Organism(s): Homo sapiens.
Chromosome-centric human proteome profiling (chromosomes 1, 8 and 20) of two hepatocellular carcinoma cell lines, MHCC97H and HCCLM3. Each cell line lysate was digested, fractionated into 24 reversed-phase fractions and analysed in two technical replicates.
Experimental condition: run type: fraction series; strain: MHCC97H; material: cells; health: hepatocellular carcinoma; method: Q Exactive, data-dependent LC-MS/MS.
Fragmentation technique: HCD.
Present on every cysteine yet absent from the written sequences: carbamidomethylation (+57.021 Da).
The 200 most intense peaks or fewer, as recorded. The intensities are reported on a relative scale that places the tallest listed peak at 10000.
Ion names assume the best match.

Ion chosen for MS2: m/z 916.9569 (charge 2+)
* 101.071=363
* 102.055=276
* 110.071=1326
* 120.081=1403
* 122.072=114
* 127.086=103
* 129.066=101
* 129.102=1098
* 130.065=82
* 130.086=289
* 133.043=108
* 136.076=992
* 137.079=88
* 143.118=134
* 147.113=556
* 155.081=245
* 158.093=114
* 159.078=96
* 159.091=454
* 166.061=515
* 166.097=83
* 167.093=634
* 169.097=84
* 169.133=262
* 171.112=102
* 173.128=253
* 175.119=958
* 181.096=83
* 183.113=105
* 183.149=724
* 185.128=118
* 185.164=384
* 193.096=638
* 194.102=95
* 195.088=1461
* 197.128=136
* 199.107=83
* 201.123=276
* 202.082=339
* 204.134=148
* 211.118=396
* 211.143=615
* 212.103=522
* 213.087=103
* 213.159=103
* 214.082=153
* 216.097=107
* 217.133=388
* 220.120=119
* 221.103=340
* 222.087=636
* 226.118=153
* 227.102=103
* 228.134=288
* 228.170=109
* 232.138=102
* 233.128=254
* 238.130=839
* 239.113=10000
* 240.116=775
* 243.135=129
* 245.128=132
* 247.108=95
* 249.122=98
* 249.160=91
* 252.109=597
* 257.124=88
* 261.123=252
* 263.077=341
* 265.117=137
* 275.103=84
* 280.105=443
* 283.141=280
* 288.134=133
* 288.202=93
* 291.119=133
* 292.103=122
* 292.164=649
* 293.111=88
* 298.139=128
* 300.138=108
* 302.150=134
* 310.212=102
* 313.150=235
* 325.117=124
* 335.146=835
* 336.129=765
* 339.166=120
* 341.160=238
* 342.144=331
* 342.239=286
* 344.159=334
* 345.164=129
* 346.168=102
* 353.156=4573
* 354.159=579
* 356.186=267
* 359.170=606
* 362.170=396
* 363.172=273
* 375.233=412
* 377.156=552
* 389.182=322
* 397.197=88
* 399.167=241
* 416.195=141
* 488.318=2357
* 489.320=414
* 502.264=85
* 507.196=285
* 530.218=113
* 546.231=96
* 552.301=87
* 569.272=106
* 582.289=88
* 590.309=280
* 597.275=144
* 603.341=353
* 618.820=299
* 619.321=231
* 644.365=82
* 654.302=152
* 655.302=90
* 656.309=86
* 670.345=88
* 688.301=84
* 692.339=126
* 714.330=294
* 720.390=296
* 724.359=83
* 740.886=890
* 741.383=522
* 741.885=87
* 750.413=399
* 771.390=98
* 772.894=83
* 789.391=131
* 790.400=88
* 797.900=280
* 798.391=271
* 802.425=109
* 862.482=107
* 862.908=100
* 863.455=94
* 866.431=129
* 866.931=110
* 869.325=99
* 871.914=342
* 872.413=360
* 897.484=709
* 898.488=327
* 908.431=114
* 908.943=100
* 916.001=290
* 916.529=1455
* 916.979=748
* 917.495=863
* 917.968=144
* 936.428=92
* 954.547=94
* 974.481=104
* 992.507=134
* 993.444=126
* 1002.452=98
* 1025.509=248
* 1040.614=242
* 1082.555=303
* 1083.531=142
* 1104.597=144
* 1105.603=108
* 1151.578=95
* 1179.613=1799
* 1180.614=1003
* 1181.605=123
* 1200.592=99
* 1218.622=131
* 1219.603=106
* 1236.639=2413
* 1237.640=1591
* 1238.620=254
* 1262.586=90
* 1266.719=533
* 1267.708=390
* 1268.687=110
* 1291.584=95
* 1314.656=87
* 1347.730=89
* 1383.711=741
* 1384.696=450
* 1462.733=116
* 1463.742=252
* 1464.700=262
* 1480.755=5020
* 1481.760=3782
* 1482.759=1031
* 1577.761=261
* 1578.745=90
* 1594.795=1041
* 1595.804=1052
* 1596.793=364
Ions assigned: y1 (175.119); y2 (288.202); y3 (375.233); y4 (488.318); y5 (603.341); y6 (750.413); y7 (897.484); y9 (1082.555); y10 (1179.613); y10(2+) (590.309); y11 (1236.639); y11(2+) (618.820); y12 (1383.711); y13 (1480.755); y13(2+) (740.886); y14 (1594.795); y14(2+) (797.900); y15(2+) (866.431); b2 (239.113); b3 (353.156); b5 (597.275); b6 (654.302); b9 (936.428); y1-NH3 (158.093); y11-H2O (1218.622); y11-NH3 (1219.603); y13-H2O (1462.733); y13-NH3 (1463.742); y14-NH3 (1577.761); y14-NH3(2+) (789.391); b2-H2O (221.103); b3-H2O (335.146); b3-NH3 (336.129); a2 (211.118); a9 (908.431); int GP-CO (127.086); int GP (155.081); int LS-CO (173.128); int LS-H2O (183.113); int LS (201.123); int NP (212.103); int PF-CO (217.133); int PF (245.128); int HN (252.109); int PGQ (283.141); int PFG (302.150); int NPF (359.170); int NPFG (416.195); immonium Q (101.071); immonium H (110.071); immonium F (120.081); b2 iso1 (240.116); b3 iso1 (354.159); y4 iso1 (489.320); y11(2+) iso1 (619.321); b6 iso1 (655.302); y13(2+) iso1 (741.383); y13(2+) iso2 (741.885); y15(2+) iso1 (866.931); y7 iso1 (898.488); y10 iso1 (1180.614); y11 iso1 (1237.640); y13 iso1 (1481.760); y13 iso2 (1482.759); y14 iso1 (1595.804)
Best candidate: THNPFGPGQFFDLSIR, secure, 99%
Modifications: none; Theoretical neutral mass: 1831.9006 Da; Share of listed intensity explained: 63%; Bonds covered: 14 of 15; Species: Homo sapiens; Observed mass: 1831.899 Da